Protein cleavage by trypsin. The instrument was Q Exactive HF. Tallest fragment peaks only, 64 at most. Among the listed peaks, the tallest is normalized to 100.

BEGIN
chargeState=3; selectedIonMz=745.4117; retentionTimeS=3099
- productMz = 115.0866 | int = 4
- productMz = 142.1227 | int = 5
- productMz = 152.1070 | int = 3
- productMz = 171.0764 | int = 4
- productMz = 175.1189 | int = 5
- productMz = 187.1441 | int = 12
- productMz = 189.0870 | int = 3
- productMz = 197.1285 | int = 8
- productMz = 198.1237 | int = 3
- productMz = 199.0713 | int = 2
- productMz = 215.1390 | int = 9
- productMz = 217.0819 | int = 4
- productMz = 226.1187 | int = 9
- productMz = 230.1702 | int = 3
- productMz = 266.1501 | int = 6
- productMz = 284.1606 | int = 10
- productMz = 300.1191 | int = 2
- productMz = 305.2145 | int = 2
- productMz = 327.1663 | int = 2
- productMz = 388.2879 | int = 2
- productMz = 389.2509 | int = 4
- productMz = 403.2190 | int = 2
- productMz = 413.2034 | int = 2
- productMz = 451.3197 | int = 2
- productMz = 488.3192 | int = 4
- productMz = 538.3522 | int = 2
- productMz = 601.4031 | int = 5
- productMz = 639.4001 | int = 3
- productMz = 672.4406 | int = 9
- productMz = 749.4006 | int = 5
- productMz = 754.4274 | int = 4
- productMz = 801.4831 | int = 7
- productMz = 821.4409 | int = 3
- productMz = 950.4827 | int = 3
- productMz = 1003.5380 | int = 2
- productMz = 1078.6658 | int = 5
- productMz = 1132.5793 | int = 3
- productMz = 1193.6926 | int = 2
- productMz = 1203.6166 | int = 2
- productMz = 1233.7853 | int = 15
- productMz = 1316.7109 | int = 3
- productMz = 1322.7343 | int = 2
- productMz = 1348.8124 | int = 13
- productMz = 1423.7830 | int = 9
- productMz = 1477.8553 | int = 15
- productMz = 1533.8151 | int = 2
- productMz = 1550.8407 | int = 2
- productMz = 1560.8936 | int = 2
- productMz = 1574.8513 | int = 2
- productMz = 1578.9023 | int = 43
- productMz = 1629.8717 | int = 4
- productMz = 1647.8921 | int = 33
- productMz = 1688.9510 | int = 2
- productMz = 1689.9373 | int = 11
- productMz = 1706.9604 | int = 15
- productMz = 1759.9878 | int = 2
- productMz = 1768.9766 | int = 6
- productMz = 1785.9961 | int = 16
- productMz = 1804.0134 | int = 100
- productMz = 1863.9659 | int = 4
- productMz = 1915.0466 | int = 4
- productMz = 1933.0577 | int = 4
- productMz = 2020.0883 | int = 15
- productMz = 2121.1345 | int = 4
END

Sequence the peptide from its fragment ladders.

Since the precursor at m/z 745.4117 has charge 3+, its neutral mass is 2233.213 Da.

Reading the y ions from the C-terminus, with water plus a proton (19.018) as the start:
y1 175.1189: +156.1011 = R
y3 389.2509: +214.1320 = maybe L/I + T; order not shown
y4 488.3192: +99.0683 = V
y5 601.4031: +113.0839 = L/I
y6 672.4406: +71.0375 = A
y7 801.4831: +129.0425 = E
y8 1233.7853: +432.3022 = K(+304.21)
y9 1348.8124: +115.0271 = D
y10 1477.8553: +129.0429 = E
y11 1578.9023: +101.0470 = T
y12 1706.9604: +128.0581 = Q
y13 1804.0134: +97.0530 = P
y14 1933.0577: +129.0443 = E
y15 2020.0883: +87.0306 = S
y16 2121.1345: +101.0462 = T
Between the last y ion and the whole peptide (MH+): 113.09 = L/I

That gives LTSEPQTEDK(+304.21)EALV[214.1320 Da]R; these steps do not settle the rest. Read L as L or I.

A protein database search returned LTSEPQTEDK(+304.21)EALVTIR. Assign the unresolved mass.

214.1320 = TI (calculated 214.132)
Calculated mass 2233.213 Da; observed 2233.213 Da.

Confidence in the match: 99%
Interpreted peaks:
mz,ion
175.1189,y1
389.2509,y3
488.3192,y4
601.4031,y5
672.4406,y6
801.4831,y7
1233.7853,y8
1348.8124,y9
1477.8553,y10
1578.9023,y11
1706.9604,y12
1804.0134,y13
1933.0577,y14
2020.0883,y15
2121.1345,y16
215.1390,b2
1560.8936,y11-H2O
1688.9510,y12-H2O
1689.9373,y12-NH3
1785.9961,y13-H2O
1915.0466,y14-H2O
197.1285,b2-H2O
284.1606,b3-H2O
413.2034,b4-H2O
187.1441,a2
171.0764,int(TS-H2O)
189.0870,int(TS)
198.1237,int(PQ-CO)
199.0713,int(SE-H2O)
217.0819,int(SE)
226.1187,int(PQ)
327.1663,int(PQT)
1003.5380,int(PQTEDK(+304.21))
305.2145,intact tag